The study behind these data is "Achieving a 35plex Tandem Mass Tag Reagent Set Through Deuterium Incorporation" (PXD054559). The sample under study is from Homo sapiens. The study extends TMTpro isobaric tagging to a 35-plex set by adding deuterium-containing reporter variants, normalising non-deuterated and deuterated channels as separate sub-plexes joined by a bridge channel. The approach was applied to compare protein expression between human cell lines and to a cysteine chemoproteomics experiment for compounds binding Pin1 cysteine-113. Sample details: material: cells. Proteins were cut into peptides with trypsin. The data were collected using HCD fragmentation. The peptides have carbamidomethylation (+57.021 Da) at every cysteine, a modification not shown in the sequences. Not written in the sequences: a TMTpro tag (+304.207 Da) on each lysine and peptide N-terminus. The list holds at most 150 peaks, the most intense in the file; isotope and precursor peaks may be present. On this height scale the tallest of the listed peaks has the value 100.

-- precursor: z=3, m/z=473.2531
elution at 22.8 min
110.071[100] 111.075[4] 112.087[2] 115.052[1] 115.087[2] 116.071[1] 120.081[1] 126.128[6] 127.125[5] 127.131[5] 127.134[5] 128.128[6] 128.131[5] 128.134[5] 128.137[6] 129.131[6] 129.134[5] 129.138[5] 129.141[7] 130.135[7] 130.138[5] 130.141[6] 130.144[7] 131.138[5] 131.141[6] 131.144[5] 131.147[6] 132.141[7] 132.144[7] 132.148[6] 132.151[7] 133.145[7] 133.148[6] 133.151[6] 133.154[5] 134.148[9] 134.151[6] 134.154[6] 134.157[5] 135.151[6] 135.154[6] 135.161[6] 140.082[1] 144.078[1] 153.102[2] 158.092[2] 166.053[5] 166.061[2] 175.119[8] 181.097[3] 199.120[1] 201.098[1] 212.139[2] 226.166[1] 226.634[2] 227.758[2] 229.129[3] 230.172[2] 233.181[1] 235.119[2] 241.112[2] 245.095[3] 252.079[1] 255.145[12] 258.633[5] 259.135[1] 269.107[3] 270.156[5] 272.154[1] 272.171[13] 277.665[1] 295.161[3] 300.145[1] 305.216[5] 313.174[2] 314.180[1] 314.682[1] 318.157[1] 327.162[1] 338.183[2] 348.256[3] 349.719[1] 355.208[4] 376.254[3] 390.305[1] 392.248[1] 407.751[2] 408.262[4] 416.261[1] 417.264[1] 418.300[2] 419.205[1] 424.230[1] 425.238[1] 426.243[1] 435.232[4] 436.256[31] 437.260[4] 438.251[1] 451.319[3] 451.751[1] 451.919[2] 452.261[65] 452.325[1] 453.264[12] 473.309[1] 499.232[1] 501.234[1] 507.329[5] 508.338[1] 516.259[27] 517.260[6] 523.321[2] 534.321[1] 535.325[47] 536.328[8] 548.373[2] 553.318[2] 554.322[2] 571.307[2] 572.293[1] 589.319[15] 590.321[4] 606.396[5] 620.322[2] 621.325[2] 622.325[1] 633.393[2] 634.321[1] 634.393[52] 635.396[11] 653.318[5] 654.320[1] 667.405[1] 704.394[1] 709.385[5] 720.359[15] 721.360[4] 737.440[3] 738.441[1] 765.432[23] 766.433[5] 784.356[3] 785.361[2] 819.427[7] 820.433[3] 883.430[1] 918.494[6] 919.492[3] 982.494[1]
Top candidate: MVVMHPM[Oxidation]PR
Posterior probability: 99%
Molecular formula: C55[13C]7H105N15[15N]2O14S3
Theoretical neutral mass: 1416.7365 Da
Precursor error: +0.7 ppm
Bond coverage: 8 of 8
Protein match: Multifunctional protein CAD (CAD, P27708)
Observed mass: 1416.737 Da
Peak labels:
mz,ion
110.071,Imm-H
111.075,Imm-H isotope
112.087,Imm-R-NH3
126.128,tag reporter
127.125,tag reporter
127.131,tag reporter
127.134,tag reporter
128.128,tag reporter
128.131,tag reporter
128.134,tag reporter
128.137,tag reporter
129.131,tag reporter
129.134,tag reporter
129.138,tag reporter
129.141,tag reporter
130.135,tag reporter
130.138,tag reporter
130.141,tag reporter
130.144,tag reporter
131.138,tag reporter
131.141,tag reporter
131.144,tag reporter
131.147,tag reporter
132.141,tag reporter
132.144,tag reporter
132.148,tag reporter
132.151,tag reporter
133.145,tag reporter
133.148,tag reporter
133.151,tag reporter
133.154,tag reporter
134.148,tag reporter
134.151,tag reporter
134.154,tag reporter
134.157,tag reporter
135.151,tag reporter
135.154,tag reporter
135.161,tag reporter
158.092,y1-NH3+
175.119,y1+
226.634,y4-CH4SO++
235.119,HP internal
241.112,MH-CO internal
245.095,PM[Oxidation] internal
255.145,y2-NH3+
258.633,y4++
259.135,y4++ isotope
269.107,MH internal
272.171,y2+
295.161,y5-CH4SO++
305.216,whole tag
327.162,y5++
355.208,y3-CH4SO+
408.262,a1+
419.205,y3+
436.256,b1+
437.260,b1+ isotope
451.751,b5++
451.919,parent-CH4SO+++
452.261,y4-CH4SO+
453.264,y4-CH4SO+ isotope
499.232,y4-NH3+
507.329,a2+
508.338,a2+ isotope
516.259,y4+
517.260,y4+ isotope
535.325,b2+
536.328,b2+ isotope
589.319,y5-CH4SO+
590.321,y5-CH4SO+ isotope
606.396,a3+
634.393,b3+
635.396,b3+ isotope
653.318,y5+
654.320,y5+ isotope
720.359,y6-CH4SO+
721.360,y6-CH4SO+ isotope
737.440,a4+
738.441,a4+ isotope
765.432,b4+
766.433,b4+ isotope
784.356,y6+
785.361,y6+ isotope
819.427,y7-CH4SO+
820.433,y7-CH4SO+ isotope
883.430,y7+
918.494,y8-CH4SO+
919.492,y8-CH4SO+ isotope
982.494,y8+